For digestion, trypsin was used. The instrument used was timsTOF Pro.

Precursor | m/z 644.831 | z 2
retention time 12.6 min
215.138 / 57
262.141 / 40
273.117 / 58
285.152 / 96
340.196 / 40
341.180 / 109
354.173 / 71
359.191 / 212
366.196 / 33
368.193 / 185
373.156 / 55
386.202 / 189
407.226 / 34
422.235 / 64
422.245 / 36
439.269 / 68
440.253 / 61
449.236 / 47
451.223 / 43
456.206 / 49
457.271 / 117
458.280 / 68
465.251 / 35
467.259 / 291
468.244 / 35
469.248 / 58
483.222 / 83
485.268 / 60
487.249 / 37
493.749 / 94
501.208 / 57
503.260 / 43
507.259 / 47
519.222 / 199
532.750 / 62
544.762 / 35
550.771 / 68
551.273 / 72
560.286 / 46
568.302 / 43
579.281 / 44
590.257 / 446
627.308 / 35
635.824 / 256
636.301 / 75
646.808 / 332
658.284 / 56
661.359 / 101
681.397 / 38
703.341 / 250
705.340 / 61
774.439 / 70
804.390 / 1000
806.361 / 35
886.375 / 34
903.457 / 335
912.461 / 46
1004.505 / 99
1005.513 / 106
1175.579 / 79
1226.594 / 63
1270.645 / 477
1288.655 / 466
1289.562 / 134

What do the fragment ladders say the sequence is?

Precursor (2+) at m/z 644.831: neutral mass 1287.647 Da.

Reading from the C-terminal end, the y series starts at water plus a proton (19.018):
y2 262.141: +243.123 = a gap, perhaps D + K, or R + S
y3 359.191: +97.050 = P
y4 519.222: +160.031 = C(+57.02)
y5 590.257: +71.035 = A
y6 703.341: +113.084 = L/I
y7 804.390: +101.049 = T
y8 903.457: +99.067 = V
y9 1004.505: +101.048 = T
y11 1175.579: +171.074 = a gap, perhaps G + N
The whole peptide (MH+) lies 113.08 above the last y ion, matching L/I

b series read N-terminus first; origin at a proton (1.007):
b? 285.152: +284.145 = a gap, perhaps F + H, or Q + R
b? 386.202: +101.050 = T
b? 485.268: +99.066 = V

Putting the steps together: L<171.074>TVTLAC[Carbamidomethyl]P<243.123>. This is not a full sequence. Read L as L or I.

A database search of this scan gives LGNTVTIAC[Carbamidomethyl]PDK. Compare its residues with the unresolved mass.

171.074: GN, 171.064 by calculation
243.123: DK, 243.122 by calculation
Total: 1287.649 Da calculated, 1287.647 Da from the precursor.

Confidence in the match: 0.99
Fragment ions: y_7 804.39, p 1288.66, y_5 590.26, y_8 903.46, b_5-H2O 467.26, p-H2O++ 635.82, y_6 703.34, y_3 359.19, y_4 519.22, b_4 386.20, b_4-H2O 368.19, y_3-H2O 341.18, y_9 isotope 1005.51, y_9 1004.51, b_3 285.15, y_9-H2O++ 493.75, y_11 1175.58, y_10-H2O++ isotope 551.27, y_10-H2O++ 550.77, b_5 485.27, internal GNT 273.12, internal TI 215.14, y_4-H2O 501.21, b_9-H2O 912.46, y_11-H2O++ 579.28, b_6-H2O 568.30, y_2 262.14, b_7-H2O 681.40, b_5-NH3 468.24